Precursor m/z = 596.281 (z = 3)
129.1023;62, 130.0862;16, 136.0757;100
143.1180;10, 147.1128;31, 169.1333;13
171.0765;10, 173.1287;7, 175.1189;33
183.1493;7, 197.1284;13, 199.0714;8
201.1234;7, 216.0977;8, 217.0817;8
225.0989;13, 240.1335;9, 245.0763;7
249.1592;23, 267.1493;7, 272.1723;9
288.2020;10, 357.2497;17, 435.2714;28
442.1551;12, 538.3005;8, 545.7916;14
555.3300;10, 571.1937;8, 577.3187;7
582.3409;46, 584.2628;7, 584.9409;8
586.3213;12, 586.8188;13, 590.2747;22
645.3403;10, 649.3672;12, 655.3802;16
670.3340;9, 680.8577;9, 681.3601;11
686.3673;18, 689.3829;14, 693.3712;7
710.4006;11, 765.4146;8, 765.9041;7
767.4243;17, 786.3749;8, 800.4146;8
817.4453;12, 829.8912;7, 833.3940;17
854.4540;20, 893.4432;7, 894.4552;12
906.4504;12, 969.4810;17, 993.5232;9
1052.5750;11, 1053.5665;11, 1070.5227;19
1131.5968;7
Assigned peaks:
175.1189: y1 +R
288.2020: y2 +I
435.2714: y3 +F
582.3409: y4 +F
710.4006: y5 +Q
767.4243: y6 +G
854.4540: y7 +S
969.4810: y8 +D
1070.5227: y9 +T
786.3749: y13(2+)
829.8912: y14(2+) +S
216.0977: b2 +QS
693.3712: y5-NH3
199.0714: b2-NH3
442.1551: b4-H2O
571.1937: b5-H2O
590.2747: parent-H2O(3+)
Sequence: QSEDEKTDSGQFFIR (confident)
PTMs: none
Share of listed intensity explained: 30%
Bonds covered: 11 of 14
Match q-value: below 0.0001
Protein: Leucine-rich PPR motif-containing protein, mitochondrial (A0A7M7LV84)
Position in protein: 353-367
Neutral mass: 1785.821 Da
Order not fixed by the main ion series: E3-K6
Probable second peptide in the scan: HSQFIGYPIK/2 at m/z 595.32, with y1 147.1128, b2 225.0989, y3 357.2497, b6 670.3340, b7 833.3940, y9 1052.5750

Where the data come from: Species of origin: Nasonia vitripennis. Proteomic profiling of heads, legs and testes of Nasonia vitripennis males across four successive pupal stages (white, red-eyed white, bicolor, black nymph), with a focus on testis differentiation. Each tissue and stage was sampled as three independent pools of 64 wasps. Enzyme used for proteolysis: trypsin. Source instrument: Q Exactive HF.